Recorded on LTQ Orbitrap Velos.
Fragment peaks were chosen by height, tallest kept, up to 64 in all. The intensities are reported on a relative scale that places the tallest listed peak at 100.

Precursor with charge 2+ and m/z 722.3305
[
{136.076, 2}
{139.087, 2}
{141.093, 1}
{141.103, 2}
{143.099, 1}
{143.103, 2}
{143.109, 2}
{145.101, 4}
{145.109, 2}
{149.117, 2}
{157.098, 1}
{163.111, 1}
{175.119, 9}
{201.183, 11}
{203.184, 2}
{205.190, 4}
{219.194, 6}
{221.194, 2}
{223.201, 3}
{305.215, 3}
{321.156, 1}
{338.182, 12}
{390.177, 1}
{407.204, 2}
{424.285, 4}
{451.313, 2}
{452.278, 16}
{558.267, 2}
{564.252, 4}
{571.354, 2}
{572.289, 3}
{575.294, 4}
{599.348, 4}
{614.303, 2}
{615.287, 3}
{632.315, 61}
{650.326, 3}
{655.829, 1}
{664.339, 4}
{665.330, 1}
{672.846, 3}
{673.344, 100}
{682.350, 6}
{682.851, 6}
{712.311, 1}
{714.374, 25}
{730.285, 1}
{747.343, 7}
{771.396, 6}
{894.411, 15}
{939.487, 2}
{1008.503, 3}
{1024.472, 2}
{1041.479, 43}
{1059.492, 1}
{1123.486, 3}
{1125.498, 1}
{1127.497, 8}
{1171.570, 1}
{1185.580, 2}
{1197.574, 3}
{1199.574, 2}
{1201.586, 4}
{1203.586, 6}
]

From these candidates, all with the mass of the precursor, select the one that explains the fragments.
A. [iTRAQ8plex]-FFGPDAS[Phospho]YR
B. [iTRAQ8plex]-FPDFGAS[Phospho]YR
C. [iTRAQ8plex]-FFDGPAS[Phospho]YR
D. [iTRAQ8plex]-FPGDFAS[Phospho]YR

Choice C ([iTRAQ8plex]-FFDGPAS[Phospho]YR).

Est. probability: 99%
Peaks accounted for: 673.344 precursor-H3PO4^2, 632.315 y6-H3PO4, 714.374 b3, 452.278 b1, 894.411 y8-H3PO4, 338.182 y2, 175.119 y1, 747.343 y7-H3PO4, 771.396 b4, 599.348 b2, 424.285 a1, 575.294 y5-H3PO4, 305.215 cleaved tag, 1008.503 b7-H3PO4, 136.076 Y immonium, 571.354 a2, 939.487 b6, 407.204 y3-H3PO4, 1171.570 b8-H3PO4, 321.156 y2-NH3, 730.285 y6